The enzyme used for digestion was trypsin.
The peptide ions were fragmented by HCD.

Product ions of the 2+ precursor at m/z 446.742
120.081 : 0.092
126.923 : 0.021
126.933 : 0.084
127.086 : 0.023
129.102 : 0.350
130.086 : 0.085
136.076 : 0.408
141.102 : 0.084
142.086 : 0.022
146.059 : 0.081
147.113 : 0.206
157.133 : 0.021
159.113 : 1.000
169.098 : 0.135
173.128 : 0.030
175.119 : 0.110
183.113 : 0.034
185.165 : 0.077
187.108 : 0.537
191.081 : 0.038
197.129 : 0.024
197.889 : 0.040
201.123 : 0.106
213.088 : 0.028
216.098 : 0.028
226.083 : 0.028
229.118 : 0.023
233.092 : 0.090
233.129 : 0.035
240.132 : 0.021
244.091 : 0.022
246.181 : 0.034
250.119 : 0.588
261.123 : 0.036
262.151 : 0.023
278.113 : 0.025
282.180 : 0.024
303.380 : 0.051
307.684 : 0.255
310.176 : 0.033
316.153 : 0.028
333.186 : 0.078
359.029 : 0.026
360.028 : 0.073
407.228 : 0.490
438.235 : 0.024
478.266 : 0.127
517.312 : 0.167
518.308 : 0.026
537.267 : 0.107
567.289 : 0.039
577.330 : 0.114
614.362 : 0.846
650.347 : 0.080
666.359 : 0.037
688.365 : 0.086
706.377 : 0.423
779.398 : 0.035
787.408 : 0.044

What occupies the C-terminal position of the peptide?
Lysine, symbol K.

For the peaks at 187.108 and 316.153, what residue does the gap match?
Between the peaks lies a gap of 129.045, matching glutamate (E), for which the residue mass is 129.043.

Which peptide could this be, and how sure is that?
{"SVEVAPYK": 0.99}

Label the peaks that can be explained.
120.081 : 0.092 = unknown
126.923 : 0.021 = unknown
126.933 : 0.084 = unknown
127.086 : 0.023 = unknown
129.102 : 0.350 = y1-18
130.086 : 0.085 = y1-17
136.076 : 0.408 = imm. Y
141.102 : 0.084 = unknown
142.086 : 0.022 = unknown
146.059 : 0.081 = unknown
147.113 : 0.206 = y1
157.133 : 0.021 = unknown
159.113 : 1.000 = a2
169.098 : 0.135 = b2-18
173.128 : 0.030 = unknown
175.119 : 0.110 = unknown
183.113 : 0.034 = unknown
185.165 : 0.077 = unknown
187.108 : 0.537 = b2
191.081 : 0.038 = unknown
197.129 : 0.024 = unknown
197.889 : 0.040 = unknown
201.123 : 0.106 = int. VE-28
213.088 : 0.028 = unknown
216.098 : 0.028 = unknown
226.083 : 0.028 = unknown
229.118 : 0.023 = int. VE
233.092 : 0.090 = unknown
233.129 : 0.035 = int. PY-28
240.132 : 0.021 = unknown
244.091 : 0.022 = unknown
246.181 : 0.034 = unknown
250.119 : 0.588 = unknown
261.123 : 0.036 = int. PY
262.151 : 0.023 = unknown
278.113 : 0.025 = unknown
282.180 : 0.024 = unknown
303.380 : 0.051 = unknown
307.684 : 0.255 = unknown
310.176 : 0.033 = y2
316.153 : 0.028 = b3
333.186 : 0.078 = unknown
359.029 : 0.026 = unknown
360.028 : 0.073 = unknown
407.228 : 0.490 = y3
438.235 : 0.024 = unknown
478.266 : 0.127 = y4
517.312 : 0.167 = unknown
518.308 : 0.026 = unknown
537.267 : 0.107 = unknown
567.289 : 0.039 = unknown
577.330 : 0.114 = y5
614.362 : 0.846 = unknown
650.347 : 0.080 = unknown
666.359 : 0.037 = unknown
688.365 : 0.086 = y6-18
706.377 : 0.423 = y6
779.398 : 0.035 = unknown
787.408 : 0.044 = unknown

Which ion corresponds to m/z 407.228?
The m/z 407.228 peak is y3, meaning the last 3 residues (PYK), charge 1+.

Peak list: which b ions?
b2 and b3.

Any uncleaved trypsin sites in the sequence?
Zero.

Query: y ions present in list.
y1, y2, y3, y4, y5 and y6.